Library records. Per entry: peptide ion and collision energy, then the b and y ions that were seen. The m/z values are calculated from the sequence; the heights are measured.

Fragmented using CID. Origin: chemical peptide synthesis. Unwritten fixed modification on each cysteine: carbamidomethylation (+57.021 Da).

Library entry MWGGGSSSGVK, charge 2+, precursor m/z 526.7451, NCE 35
735.363 [100][y9]  318.127 [38][b2]  461.225 [16][y10^2]
921.442 [9][y10]  678.342 [7][y8]  375.149 [4][b3]
621.320 [3][y7]  906.377 [2][b10]  477.267 [2][y5]
432.170 [2][b4]  564.299 [1][y6]  489.191 [1][b5]
246.181 [1][y2]  390.235 [1][y4]  303.203 [1][y3]
576.224 [1][b6]  663.255 [1][b7]  807.309 [1][b9]
311.164 [1][y7^2]  368.185 [1][y9^2]  750.288 [1][b8]
239.137 [1][y5^2]

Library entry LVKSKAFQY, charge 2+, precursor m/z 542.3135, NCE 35
436.237 [100][y7^2]  871.467 [53][y7]  743.372 [49][y6]
451.777 [20][b8^2]  485.771 [17][y8^2]  774.487 [12][b7]
428.287 [10][b4]  213.160 [9][b2]  656.340 [6][y5]
902.546 [6][b8]  310.140 [6][y2]  627.419 [4][b6]
182.081 [4][y1]  556.382 [4][b5]  457.208 [3][y3]
528.245 [3][y4]  341.255 [2][b3]  970.536 [2][y8]
328.674 [1][y5^2]  387.747 [1][b7^2]  372.190 [1][y6^2]

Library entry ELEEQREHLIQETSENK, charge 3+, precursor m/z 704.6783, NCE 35
582.786 [100][b9^2]  935.451 [99][y15^2]  926.440 [96][b15^2]
948.463 [87][y8]  835.379 [84][y7]  639.328 [76][b10^2]
526.244 [54][b8^2]  818.402 [49][b13^2]  983.461 [45][b16^2]
870.929 [40][y14^2]  578.278 [27][y5]  1061.547 [26][y9]
261.156 [23][y2]  861.918 [20][b14^2]  806.408 [18][y13^2]
767.878 [16][b12^2]  1051.480 [15][b8]  742.379 [14][y12^2]
599.807 [13][y10^2]  477.230 [13][y4]  914.421 [11][b7]
1164.564 [10][b9]  707.321 [9][y6]  531.277 [7][y9^2]
372.177 [7][b3]  354.164 [7][y6^2]  474.735 [5][y8^2]
243.134 [4][b2]  1277.648 [4][b10]  629.278 [3][b5]
390.198 [3][y3]  664.328 [2][y11^2]  785.379 [2][b6]
1405.707 [1][b11]  501.219 [1][b4]  1198.606 [1][y10]
418.193 [1][y7^2]  1635.797 [1][b13]

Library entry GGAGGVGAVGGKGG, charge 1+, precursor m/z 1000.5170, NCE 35
868.464 [100][b12]  925.485 [75][b13]  602.326 [62][y8]
815.437 [52][y11]  626.326 [40][b9]  474.267 [33][y6]
683.347 [26][b10]  758.416 [22][y10]  886.474 [22][y12]
527.257 [21][b8]  740.369 [21][b11]  375.199 [14][y5]
545.304 [14][y7]  701.394 [12][y9]  399.199 [7][b6]
943.496 [5][y13]  456.220 [4][b7]  300.130 [2][b5]
318.177 [1][y4]

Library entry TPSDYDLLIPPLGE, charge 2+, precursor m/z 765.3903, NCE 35
1018.509 [100][b9]  512.271 [91][y5]  1325.699 [2][b12]
905.425 [2][b8]  625.356 [2][y6]  738.440 [2][y7]
415.219 [1][y4]  792.341 [1][b7]  1115.562 [1][b10]
679.257 [1][b6]  966.551 [1][y9]  851.524 [1][y8]
564.230 [1][b5]  1212.615 [1][b11]  1129.614 [1][y10]
318.166 [1][y3]  286.140 [1][b3]  1244.641 [1][y11]

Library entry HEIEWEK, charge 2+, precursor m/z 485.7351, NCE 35
704.361 [100][y5]  833.404 [65][y6]  824.357 [52][b6]
267.109 [43][b2]  462.235 [33][y3]  509.235 [28][b4]
695.315 [20][b5]  591.277 [13][y4]  380.193 [9][b3]
147.113 [7][y1]  276.155 [5][y2]  348.161 [1][b5^2]
412.682 [1][b6^2]  417.206 [1][y6^2]  296.142 [1][y4^2]
255.121 [1][b4^2]

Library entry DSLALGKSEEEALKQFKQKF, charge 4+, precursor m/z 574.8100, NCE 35
806.422 [100][y13^2]  387.187 [64][b4]  582.968 [60][b16^3]
316.150 [45][b3]  898.981 [44][y15^2]  500.271 [29][b5]
727.735 [23][y19^3]  422.912 [19][y10^3]  557.293 [18][b6]
901.463 [16][b9]  580.649 [16][y14^3]  762.906 [16][y12^2]
203.066 [15][b2]  477.282 [15][y7^2]  625.667 [13][b17^3]
825.462 [12][y6]  533.824 [12][y8^2]  533.946 [12][b15^3]
697.403 [11][y5]  1030.505 [11][b10]  515.756 [9][b10^2]
537.951 [7][y13^3]  294.181 [7][y2]  870.470 [7][y14^2]
955.523 [7][y16^2]  413.235 [6][y6^2]  615.796 [5][b12^2]
508.940 [5][y12^3]  772.420 [4][b8]  937.997 [4][b17^2]
953.557 [4][y7]  422.240 [4][y3]  800.415 [4][b15^2]
184.116 [3][y4^3]  672.338 [3][b13^2]  873.949 [3][b16^2]
386.714 [3][b8^2]  685.388 [3][b7]  233.139 [2][y5^3]
736.386 [2][b14^2]  166.086 [2][y1]  668.353 [2][b18^3]
1159.548 [2][b11]  356.218 [1][y8^3]  318.524 [1][y7^3]
349.205 [1][y5^2]  343.198 [1][b7^2]  1002.026 [1][b18^2]
211.624 [1][y3^2]  991.041 [1][y17^2]  1343.669 [1][b13]
1230.585 [1][b12]  1066.641 [1][y8]  275.671 [1][y4^2]
275.825 [1][y6^3]  1047.583 [1][y18^2]  1137.678 [1][y9]
1266.720 [1][y10]  1471.764 [1][b14]  1524.806 [1][y12]
1395.763 [1][y11]  1611.838 [1][y13]